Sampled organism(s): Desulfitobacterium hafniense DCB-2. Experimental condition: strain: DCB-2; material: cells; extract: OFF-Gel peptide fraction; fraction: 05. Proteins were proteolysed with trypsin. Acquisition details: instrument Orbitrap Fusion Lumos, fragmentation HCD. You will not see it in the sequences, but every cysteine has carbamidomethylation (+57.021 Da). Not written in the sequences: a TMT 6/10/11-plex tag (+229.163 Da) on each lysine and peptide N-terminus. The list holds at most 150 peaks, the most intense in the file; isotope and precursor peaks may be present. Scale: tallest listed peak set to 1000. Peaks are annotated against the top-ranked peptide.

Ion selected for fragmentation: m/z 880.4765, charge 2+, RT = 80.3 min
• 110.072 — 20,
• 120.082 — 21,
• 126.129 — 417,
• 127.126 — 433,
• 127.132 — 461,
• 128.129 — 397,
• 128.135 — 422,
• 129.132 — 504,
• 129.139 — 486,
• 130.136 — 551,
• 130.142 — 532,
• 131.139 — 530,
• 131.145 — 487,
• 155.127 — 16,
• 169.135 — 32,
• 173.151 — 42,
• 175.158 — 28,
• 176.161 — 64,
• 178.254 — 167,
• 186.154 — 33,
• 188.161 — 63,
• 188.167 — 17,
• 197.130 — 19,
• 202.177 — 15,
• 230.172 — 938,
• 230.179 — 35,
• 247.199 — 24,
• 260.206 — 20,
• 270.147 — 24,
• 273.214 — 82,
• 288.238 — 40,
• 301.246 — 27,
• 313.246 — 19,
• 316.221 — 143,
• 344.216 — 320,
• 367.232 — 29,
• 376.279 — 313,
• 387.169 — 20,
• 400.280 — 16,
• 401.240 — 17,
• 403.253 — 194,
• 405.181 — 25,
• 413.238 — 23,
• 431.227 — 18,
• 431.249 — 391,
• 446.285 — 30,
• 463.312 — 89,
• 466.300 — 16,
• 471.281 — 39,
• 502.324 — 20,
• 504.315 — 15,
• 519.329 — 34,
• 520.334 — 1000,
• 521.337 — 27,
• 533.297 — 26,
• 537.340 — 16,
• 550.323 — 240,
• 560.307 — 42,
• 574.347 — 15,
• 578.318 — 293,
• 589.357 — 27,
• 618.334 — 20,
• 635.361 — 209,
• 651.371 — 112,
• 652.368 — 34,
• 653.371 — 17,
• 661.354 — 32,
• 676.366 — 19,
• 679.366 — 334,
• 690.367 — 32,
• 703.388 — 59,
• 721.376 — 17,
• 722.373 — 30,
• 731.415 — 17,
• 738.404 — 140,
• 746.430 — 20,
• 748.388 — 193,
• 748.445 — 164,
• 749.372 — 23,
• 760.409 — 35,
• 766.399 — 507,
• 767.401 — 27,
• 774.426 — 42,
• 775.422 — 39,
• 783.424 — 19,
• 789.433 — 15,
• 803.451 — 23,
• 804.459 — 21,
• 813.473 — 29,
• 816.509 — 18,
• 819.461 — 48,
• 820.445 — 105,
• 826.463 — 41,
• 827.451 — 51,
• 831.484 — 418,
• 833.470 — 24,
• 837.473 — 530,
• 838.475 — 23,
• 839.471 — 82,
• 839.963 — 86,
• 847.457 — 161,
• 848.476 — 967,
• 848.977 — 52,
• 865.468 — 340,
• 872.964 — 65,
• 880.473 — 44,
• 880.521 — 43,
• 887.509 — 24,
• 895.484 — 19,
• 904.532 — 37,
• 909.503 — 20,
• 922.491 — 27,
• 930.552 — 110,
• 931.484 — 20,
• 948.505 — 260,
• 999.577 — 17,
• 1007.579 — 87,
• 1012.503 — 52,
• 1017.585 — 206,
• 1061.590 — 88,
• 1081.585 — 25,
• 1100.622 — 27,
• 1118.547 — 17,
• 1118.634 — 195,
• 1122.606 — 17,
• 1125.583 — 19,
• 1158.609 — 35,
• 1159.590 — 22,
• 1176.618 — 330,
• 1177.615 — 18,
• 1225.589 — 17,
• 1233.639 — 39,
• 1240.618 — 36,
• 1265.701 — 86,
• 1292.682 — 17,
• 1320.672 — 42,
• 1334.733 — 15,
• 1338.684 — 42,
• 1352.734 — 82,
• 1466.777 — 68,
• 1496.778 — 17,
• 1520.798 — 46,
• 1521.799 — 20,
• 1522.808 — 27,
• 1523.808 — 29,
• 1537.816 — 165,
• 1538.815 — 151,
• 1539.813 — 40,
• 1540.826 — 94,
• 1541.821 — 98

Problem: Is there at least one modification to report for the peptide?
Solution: Yes, modified as follows: oxidation on M7.

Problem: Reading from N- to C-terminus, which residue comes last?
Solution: Residue: lysine (K).

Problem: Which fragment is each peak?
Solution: y1 +K at 376.279, y2 +S at 463.312, y3 +G at 520.334, y4 +D at 635.361, y5 +I at 748.445, y6 +M(ox) at 895.484, y8 +SV at 1081.585, b1 +N at 344.216, b2 +S at 431.249, b3 +F at 578.318, b4 +T at 679.366, b5 +S at 766.399, b6 +V at 865.468, b7 +M(ox) at 1012.503, b8 +I at 1125.583, b9 +D at 1240.618, y2-NH3 at 446.285, y3-H2O at 502.324, y4-NH3 at 618.334, y5-NH3 at 731.415, y6-CH4SO at 831.484, y7-CH4SO at 930.552, y8-CH4SO at 1017.585, y9-CH4SO at 1118.634, y10-CH4SO at 1265.701, y11-CH4SO at 1352.734, b2-H2O at 413.238, b3-H2O at 560.307, b4-H2O at 661.354, b5-H2O at 748.388, b5-NH3 at 749.372, b6-H2O at 847.457, b7-CH4SO at 948.505, b8-CH4SO at 1061.590, b9-CH4SO at 1176.618, b10-CH4SO at 1233.639, b11-CH4SO at 1320.672, a1 at 316.221, a2 at 403.253, a3 at 550.323, a4 at 651.371, a5 at 738.404, a6 at 837.473, parent-CH4SO++ at 848.476, parent++ at 880.473, immonium F at 120.082, cleaved tag at 230.172, tag reporter at 126.129, tag reporter at 127.126, tag reporter at 127.132, tag reporter at 128.129, tag reporter at 128.135, tag reporter at 129.132, tag reporter at 129.139, tag reporter at 130.136, tag reporter at 130.142, tag reporter at 131.139, tag reporter at 131.145, y3 isotope at 521.337, b5 isotope at 767.401, a6 isotope at 838.475, parent-CH4SO++ isotope at 848.977, b9-CH4SO isotope at 1177.615

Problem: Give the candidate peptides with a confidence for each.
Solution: NSFTSVM(ox)IDGSK, firm

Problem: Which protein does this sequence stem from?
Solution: Fructose-1,6-bisphosphate aldolase, class II (Dhaf_4839, B8FZ82), residues 96 to 107.

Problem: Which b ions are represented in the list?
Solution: b1, b2, b3, b4, b5, b6, b7, b8 and b9.